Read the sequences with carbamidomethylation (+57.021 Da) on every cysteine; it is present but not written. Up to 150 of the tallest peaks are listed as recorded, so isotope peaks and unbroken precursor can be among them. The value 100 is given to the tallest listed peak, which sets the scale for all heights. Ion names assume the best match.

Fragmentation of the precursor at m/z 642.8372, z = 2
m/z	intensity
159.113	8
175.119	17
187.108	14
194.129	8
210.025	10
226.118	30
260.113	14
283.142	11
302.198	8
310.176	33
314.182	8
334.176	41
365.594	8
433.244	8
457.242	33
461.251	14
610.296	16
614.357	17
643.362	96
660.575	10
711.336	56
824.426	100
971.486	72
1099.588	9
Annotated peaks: 175.119: y(1), 610.296: y(5), 711.336: y(6), 824.426: y(7), 971.486: y(8), 1099.588: y(9), 314.182: b(3), 461.251: b(4)
Proposed sequence: ANKFLTSGYQR
Posterior probability: 0.99
Could also be: none found
Modifications: none
Calculated monoisotopic mass: 1283.6622 Da
Precursor mass error: -1.9 ppm
Bonds covered: 6 of 10
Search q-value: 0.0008
Species: Salmo salar
Precursor neutral mass: 1283.660 Da
Order taken from the database: A1-N2, S7-Q10

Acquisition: The sample was sourced from Salmo salar. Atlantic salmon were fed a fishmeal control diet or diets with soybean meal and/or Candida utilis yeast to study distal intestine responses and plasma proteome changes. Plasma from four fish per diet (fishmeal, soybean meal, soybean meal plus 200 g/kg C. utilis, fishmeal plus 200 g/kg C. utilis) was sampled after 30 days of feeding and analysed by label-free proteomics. Recorded for this sample: material: blood plasma. Enzyme: trypsin. The measurements were made on Q Exactive.